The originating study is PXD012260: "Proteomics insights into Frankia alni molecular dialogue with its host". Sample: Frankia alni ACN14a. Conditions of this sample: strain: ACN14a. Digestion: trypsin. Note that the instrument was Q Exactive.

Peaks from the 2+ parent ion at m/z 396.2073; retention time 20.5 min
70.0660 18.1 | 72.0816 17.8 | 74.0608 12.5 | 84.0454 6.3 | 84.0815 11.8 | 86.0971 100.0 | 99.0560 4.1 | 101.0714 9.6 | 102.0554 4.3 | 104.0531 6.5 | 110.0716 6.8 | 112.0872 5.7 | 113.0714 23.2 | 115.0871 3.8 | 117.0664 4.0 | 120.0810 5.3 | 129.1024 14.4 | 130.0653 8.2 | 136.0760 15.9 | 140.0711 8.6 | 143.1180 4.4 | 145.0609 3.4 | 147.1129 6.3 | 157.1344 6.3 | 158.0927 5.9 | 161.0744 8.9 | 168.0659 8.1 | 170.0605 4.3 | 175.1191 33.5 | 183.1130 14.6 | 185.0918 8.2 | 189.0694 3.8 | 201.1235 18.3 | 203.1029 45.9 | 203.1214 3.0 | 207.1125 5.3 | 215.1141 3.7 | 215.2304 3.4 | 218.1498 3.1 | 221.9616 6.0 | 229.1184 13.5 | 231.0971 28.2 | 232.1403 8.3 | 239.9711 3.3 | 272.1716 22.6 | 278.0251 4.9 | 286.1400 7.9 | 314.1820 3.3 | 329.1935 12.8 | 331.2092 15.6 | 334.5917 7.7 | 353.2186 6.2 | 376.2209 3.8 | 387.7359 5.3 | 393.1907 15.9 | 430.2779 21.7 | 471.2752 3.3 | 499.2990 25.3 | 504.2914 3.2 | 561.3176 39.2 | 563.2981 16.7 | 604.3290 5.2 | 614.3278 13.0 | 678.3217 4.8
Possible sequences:
  TEMVVGR: 99%
Modified residues: none; Chemical formula: C32H58N10O11S; Calculated monoisotopic mass: 790.4007 Da; Precursor mass error: -0.9 ppm; Explained intensity: 33%; Cleavages seen: 5 of 6; Taxon: Frankia alni; Neutral mass: 790.400 Da
Marked peaks: 175.1191 [y1 +R] | 232.1403 [y2 +G] | 331.2092 [y3 +V] | 430.2779 [y4 +V] | 561.3176 [y5 +M] | 231.0971 [b2 +TE] | 158.0927 [y1-NH3] | 215.1141 [y2-NH3] | 314.1820 [y3-NH3] | 74.0608 [a1] | 203.1029 [a2] | 72.0816 [imm(V)] | 84.0454 [imm(E-H2O)] | 102.0554 [imm(E)] | 104.0531 [imm(M)] | 112.0872 [imm(R-NH3)]